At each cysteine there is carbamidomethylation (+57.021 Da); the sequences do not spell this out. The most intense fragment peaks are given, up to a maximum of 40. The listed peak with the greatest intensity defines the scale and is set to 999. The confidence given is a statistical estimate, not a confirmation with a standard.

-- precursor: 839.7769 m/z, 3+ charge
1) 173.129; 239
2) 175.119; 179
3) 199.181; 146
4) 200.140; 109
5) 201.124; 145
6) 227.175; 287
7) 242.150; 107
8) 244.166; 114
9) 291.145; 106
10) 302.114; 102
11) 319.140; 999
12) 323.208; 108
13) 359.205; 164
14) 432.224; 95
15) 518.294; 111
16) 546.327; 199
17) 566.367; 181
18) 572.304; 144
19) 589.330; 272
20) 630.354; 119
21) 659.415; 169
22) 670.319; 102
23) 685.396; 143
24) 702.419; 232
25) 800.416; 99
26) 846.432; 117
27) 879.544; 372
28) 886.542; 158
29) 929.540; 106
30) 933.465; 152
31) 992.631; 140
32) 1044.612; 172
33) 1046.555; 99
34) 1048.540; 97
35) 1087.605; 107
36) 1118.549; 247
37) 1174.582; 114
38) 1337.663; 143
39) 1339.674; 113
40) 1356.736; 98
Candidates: {"NGFIQSLKDDPSQSANLLAEAK(carb)K": 0.35}
Observed mass: 2516.309 Da
Ion assignments:
| m/z | ion |
|---|---|
| 291.145 | a3 |
| 302.114 | b3-NH3 |
| 319.140 | b3 |
| 432.224 | b4 |
| 518.294 | y4 |
| 572.304 | y5-NH3 |
| 589.330 | y5 |
| 702.419 | y6 |
| 929.540 | y8 |
| 1087.605 | y10 |
| 1118.549 | b10 |

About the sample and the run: Sample origin: Mus musculus. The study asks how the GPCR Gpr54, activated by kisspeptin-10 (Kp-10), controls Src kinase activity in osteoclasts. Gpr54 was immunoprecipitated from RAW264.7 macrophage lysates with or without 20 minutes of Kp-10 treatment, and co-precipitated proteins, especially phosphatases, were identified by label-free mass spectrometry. Conditions of this sample: strain: RAW264.7; material: macrophage cell line whole-cell lysate; time: 20 minutes; extract: anti-Gpr54 immunoprecipitation, on-bead tryptic digest. The protease here was trypsin. Tandem mass spectra were obtained on Q Exactive by means of HCD fragmentation.